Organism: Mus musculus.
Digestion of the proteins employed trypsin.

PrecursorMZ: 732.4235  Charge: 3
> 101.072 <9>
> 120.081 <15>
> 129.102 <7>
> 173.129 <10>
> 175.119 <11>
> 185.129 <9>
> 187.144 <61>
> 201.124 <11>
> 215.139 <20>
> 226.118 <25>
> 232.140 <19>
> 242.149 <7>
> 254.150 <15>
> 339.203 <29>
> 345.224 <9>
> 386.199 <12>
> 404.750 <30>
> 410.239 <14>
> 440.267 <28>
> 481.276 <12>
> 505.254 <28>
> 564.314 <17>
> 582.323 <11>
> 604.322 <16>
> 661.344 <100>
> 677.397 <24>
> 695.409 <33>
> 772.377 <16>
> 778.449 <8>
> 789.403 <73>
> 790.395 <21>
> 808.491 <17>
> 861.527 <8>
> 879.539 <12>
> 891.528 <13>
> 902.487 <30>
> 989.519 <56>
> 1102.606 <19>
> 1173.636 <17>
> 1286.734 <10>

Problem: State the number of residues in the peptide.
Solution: Peptide length = 21 residues.

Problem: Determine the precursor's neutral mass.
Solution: The neutral mass is 2194.249 Da, from (m/z − 1.00728) × 3.

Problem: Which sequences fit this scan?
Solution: TLPQLAATIIALSLQGVC[+57.0215]LGR
How sure: near certain, 99%
Other contenders: none in contention

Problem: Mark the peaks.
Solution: y6 (661.344), y7 (789.403), a2 (187.144), y9 (989.519), b7 (695.409), y8 (902.487), int. LPQ (339.203), y4 (505.254), int. PQ (226.118), b7-H2O (677.397), b2 (215.139), y10 (1102.606), y2 (232.140), y11 (1173.636), y7-NH3 (772.377), y5 (604.322), int. PQLA (410.239), b9-H2O (891.528), int. PQLAA (481.276), int. PQLAAT (582.323), y1 (175.119), int. LS (201.124), int. LS-CO (173.129), y12 (1286.734), immonium Q (101.072), y3 (345.224), int. LA (185.129), b8-H2O (778.449), int. QL (242.149)

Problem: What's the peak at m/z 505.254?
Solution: m/z 505.254 represents y4, namely the last 4 residues (CLGR), charge 1+.

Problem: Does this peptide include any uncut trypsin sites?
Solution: None were missed.

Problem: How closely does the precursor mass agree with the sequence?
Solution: m/z (calc) = 732.4242; error = -1.0 ppm.